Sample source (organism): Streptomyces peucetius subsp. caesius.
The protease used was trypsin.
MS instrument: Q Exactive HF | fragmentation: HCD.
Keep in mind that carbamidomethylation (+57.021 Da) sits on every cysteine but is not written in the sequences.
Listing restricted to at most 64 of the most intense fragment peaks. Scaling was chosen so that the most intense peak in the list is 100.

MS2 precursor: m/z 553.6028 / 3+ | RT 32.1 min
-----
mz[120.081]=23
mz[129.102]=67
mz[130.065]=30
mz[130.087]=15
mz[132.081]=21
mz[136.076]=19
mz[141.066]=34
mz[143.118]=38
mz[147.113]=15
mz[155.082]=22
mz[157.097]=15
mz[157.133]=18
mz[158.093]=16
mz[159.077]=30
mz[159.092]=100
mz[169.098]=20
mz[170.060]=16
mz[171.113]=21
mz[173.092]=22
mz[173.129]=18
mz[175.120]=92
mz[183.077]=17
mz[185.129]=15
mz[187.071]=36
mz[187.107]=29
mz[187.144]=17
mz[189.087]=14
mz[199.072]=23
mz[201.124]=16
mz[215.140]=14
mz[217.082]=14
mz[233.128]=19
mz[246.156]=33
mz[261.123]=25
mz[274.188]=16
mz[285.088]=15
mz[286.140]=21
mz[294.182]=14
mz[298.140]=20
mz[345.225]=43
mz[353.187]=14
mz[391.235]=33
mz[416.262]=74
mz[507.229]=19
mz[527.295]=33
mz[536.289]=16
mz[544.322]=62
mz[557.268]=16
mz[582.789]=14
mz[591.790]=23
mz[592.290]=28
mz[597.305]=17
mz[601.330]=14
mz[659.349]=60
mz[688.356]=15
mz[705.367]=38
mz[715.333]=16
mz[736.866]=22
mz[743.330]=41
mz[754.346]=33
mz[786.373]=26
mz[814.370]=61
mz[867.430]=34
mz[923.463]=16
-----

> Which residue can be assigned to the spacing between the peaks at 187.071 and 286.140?
Between the peaks lies a gap of 99.069, matching valine (V), for which the residue mass is 99.068.

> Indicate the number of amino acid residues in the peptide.
Residues: 15.

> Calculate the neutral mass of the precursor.
The expression (m/z − 1.00728) × 3 evaluates to 1657.787 Da.

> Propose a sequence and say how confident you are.
ADVDRGEAWDQAVAR
Chance of being right: 99%
Runners-up: none

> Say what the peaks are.
y1+ 175.120, y2+ 246.156, y3+ 345.225, y4+ 416.262, y5+ 544.322, y6+ 659.349, y13++ 736.866, b2+ 187.071, b3+ 286.140, b5+ 557.268, b7+ 743.330, b8+ 814.370, y1-NH3+ 158.093, y5-NH3+ 527.295, a2+ 159.077, a7+ 715.333, a8+ 786.373, internal AV-CO 143.118, internal AV 171.113, immonium W 159.092

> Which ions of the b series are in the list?
b2, b3, b5, b7 and b8.

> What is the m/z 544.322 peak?
The peak at m/z 544.322 is y5+: the last 5 residues (QAVAR), charge 1+.

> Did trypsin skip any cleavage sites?
Yes: after R5 (1 in all).